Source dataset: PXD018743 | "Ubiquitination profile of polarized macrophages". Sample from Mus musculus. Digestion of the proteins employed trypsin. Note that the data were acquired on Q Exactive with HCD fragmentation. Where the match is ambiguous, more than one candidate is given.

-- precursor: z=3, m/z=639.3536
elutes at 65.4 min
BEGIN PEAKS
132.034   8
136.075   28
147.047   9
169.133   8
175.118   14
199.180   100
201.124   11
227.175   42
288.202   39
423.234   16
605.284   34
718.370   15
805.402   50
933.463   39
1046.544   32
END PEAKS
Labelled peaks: 199.180 a2+; 805.402 y7+; 227.175 b2+; 288.202 y2+; 933.463 y8+; 605.284 y5+; 1046.544 y9+; 718.370 y6+; 175.118 y1+; 201.124 IS internal
Candidates, best first:
1. LIISSNK[GG]LQSLSDDLR	0.99
Theoretical neutral mass: 1915.0375 Da | Error: +0.8 ppm | Matched intensity: 85% | Backbone bonds with an ion: 8 of 15 | From protein: Leucine-rich repeat-containing protein 40 (Lrrc40, Q9CRC8) | Location: 87-102 | Protein's organism: Mus musculus | Measured neutral mass: 1915.039 Da | Residues the ladder does not order: I3-K7, S12-D14